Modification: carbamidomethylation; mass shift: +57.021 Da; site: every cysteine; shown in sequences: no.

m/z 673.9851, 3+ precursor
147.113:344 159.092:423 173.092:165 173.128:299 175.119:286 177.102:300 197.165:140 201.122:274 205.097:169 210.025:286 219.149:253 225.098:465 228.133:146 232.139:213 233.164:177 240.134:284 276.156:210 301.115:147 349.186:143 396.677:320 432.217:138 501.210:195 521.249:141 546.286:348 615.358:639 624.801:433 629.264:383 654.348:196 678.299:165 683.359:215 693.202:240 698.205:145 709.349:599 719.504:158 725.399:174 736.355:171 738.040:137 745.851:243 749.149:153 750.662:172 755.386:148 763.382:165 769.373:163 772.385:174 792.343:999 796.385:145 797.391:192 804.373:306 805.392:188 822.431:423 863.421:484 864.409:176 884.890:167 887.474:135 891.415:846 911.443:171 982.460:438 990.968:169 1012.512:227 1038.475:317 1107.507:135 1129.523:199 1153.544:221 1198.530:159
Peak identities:
147.113,y1
276.156,y2
546.286,y5
709.349,y6
822.431,y7
982.460,y8
1129.523,y9
678.299,b5
792.343,b6
396.677,b6 2+
891.415,b7
1038.475,b8
1198.530,b9
736.355,y12-H2O 2+
863.421,a7
Interpretation: CDRVFNVFCLYGNVEK
Match probability: 0.99
PTMs: only the fixed ones; Precursor error: -0.4 ppm; Share of listed intensity explained: 36%; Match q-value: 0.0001; Protein match: Heterogeneous nuclear ribonucleoprotein L (HNRNPL, P14866); Location: 396-411; Observed mass: 2018.933 Da; Specificity: one end was not made by the enzyme; Order not fixed by the main ion series: C1-F5, G12-V14

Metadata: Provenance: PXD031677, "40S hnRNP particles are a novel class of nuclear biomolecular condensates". Sample source (organism): Homo sapiens. Digestion protease: trypsin.